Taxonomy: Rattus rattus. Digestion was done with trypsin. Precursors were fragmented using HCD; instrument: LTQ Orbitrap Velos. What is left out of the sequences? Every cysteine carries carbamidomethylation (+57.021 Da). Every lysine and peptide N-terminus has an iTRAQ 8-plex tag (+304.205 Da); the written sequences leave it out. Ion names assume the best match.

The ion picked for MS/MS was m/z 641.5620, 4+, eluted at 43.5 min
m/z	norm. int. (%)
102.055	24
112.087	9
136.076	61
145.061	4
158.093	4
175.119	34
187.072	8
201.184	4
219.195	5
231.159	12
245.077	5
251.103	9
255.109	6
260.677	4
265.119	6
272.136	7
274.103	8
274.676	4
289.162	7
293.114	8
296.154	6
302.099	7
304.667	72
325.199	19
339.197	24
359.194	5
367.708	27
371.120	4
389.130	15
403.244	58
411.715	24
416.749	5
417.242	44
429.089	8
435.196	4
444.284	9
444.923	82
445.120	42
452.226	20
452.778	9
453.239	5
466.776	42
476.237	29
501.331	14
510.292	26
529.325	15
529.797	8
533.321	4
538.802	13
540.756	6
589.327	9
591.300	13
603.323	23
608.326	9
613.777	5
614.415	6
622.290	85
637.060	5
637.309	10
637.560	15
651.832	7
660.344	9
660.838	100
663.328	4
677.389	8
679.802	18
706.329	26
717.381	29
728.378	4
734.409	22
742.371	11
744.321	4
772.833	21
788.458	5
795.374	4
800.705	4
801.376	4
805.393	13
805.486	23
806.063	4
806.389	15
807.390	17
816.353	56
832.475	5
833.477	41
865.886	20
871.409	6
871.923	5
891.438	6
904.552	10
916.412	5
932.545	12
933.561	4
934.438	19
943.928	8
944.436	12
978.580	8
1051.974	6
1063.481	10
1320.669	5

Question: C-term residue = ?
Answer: Arginine, R.

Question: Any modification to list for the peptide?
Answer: Nope.

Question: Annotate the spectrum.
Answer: 175.119 = y1 +R | 289.162 = y2 +N | 452.226 = y3 +Y | 608.326 = y4 +R | 304.667 = y4^2+ | 411.715 = y6^2+ +VD | 476.237 = y7^2+ +E | 540.756 = y8^2+ +E | 622.290 = y9^2+ +Y | 679.802 = y10^2+ +D | 744.321 = y11^2+ +E | 772.833 = y12^2+ +G | 816.353 = y13^2+ +S | 865.886 = y14^2+ +V | 943.928 = y16^2+ +GV | 1051.974 = y18^2+ +SE | 231.159 = b1^2+ +R | 274.676 = b2^2+ +S | 677.389 = b3 +E | 339.197 = b3^2+ | 734.409 = b4 +G | 367.708 = b4^2+ | 833.477 = b5 +V | 417.242 = b5^2+ | 932.545 = b6 +V | 466.776 = b6^2+ | 510.292 = b7^2+ +S | 538.802 = b8^2+ +G | 603.323 = b9^2+ +E | 1320.669 = b10 +D | 660.838 = b10^2+ | 742.371 = b11^2+ +Y | 871.409 = b13^2+ +EE | 158.093 = y1-NH3 | 272.136 = y2-NH3 | 435.196 = y3-NH3 | 591.300 = y4-NH3 | 296.154 = y4-NH3^2+ | 706.329 = y5-NH3 | 805.393 = y6-NH3 | 934.438 = y7-NH3 | 1063.481 = y8-NH3 | 613.777 = y9-NH3^2+ | 717.381 = b4-NH3 | 359.194 = b4-NH3^2+ | 529.797 = b8-H2O^2+ | 651.832 = b10-H2O^2+ | 805.486 = a5 | 904.552 = a6 | 637.060 = prec-H2O^4+ | 637.309 = prec-NH3^4+ | 145.061 = int SG | 187.072 = int EG | 245.077 = int ED | 265.119 = int YE-CO | 274.103 = int SEG | 293.114 = int YE | 302.099 = int GED | 389.130 = int SGED | 102.055 = Imm-E | 112.087 = Imm-R-NH3 | 136.076 = Imm-Y | 637.560 = prec-NH3^4+ isotope | 871.923 = b13^2+ isotope | 933.561 = b6 isotope | 944.436 = y16^2+ isotope

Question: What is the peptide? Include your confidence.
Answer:
1. RSEGVVSGEDYEEVDRYNR - confident, 99%

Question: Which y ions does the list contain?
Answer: y1, y2, y3, y4, y6, y7, y8, y9, y10, y11, y12, y13, y14, y16 and y18.

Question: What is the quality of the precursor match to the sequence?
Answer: From the calculated m/z, 641.5636, an error of -2.5 ppm follows.